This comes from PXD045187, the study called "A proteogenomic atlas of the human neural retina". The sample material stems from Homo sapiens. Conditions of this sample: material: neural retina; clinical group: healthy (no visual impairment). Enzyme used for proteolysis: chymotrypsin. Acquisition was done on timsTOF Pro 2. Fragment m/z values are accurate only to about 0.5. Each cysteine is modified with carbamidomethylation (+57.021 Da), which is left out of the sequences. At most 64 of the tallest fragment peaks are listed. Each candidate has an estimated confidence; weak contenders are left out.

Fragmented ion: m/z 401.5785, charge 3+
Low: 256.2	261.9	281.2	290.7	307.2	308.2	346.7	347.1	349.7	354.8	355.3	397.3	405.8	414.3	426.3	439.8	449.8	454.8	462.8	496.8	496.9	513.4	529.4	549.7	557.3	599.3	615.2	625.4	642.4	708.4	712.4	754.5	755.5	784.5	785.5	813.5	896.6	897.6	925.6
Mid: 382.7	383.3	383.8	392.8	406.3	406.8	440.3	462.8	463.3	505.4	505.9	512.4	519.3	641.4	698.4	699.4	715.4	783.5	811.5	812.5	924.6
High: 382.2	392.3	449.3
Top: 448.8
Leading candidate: VRGAKEGIILF, probability 0.99
PTMs: none; Formula: C56H95N15O14; Calculated monoisotopic mass: 1201.7183 Da; Precursor mass error: -3.8 ppm; Matched intensity: 33%; Backbone bonds with an ion: 7 of 10; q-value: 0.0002; Source protein: Lupus La protein (SSB, P05455); Location: 265-275; Order not fixed by the main ion series: V1-R2, G3-K5
Fragment annotation: 392.3 [y3], 505.4 [y4], 811.5 [b8], 462.8 [b9(2+)], 783.5 [a8], 698.4 [b7], 406.3 [b8(2+)], 812.5 [b8 13C], 641.4 [b6], 512.4 [b5], 699.4 [b7 13C], 519.3 [b10(2+)], 924.6 [b9], 349.7 [b7(2+)], 925.6 [b9 13C], 642.4 [b6 13C], 256.2 [b2], 513.4 [b5 13C]